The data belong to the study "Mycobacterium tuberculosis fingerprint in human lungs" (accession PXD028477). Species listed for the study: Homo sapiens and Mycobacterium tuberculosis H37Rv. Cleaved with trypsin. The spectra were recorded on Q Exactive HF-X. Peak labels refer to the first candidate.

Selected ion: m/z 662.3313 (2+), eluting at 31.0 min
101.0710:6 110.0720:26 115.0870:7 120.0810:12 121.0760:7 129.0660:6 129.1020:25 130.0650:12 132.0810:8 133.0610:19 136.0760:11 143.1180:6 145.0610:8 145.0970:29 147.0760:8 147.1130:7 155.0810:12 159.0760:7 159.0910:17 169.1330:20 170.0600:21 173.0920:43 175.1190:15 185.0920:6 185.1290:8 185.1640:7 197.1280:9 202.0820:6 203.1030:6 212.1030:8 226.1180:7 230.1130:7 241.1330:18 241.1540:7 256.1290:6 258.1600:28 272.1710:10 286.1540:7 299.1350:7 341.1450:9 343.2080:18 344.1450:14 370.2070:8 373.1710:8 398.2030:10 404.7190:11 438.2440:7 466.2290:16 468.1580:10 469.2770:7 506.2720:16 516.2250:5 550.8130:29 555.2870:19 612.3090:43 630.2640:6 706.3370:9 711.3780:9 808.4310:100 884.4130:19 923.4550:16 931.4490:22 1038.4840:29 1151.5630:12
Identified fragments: 175.1190 = y1 | 272.1710 = y2 | 343.2080 = y3 | 555.2870 = y5 | 612.3090 = y6 | 711.3780 = y7 | 808.4310 = y8 | 404.7190 = y8 2+ | 923.4550 = y9 | 1038.4840 = y10 | 1151.5630 = y11 | 173.0920 = b2 | 516.2250 = b5 | 155.0810 = b2-H2O | 145.0970 = a2 | 341.1450 = GPDA internal | 344.1450 = LDD internal | 466.2290 = PVGPD internal
Likeliest peptide: TALDDPVGPDAPR
Probability correct: 99%
Could also be: none
PTMs: none; Monoisotopic mass: 1322.6466 Da; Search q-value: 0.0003; Species: Mycobacterium tuberculosis; Precursor neutral mass: 1322.648 Da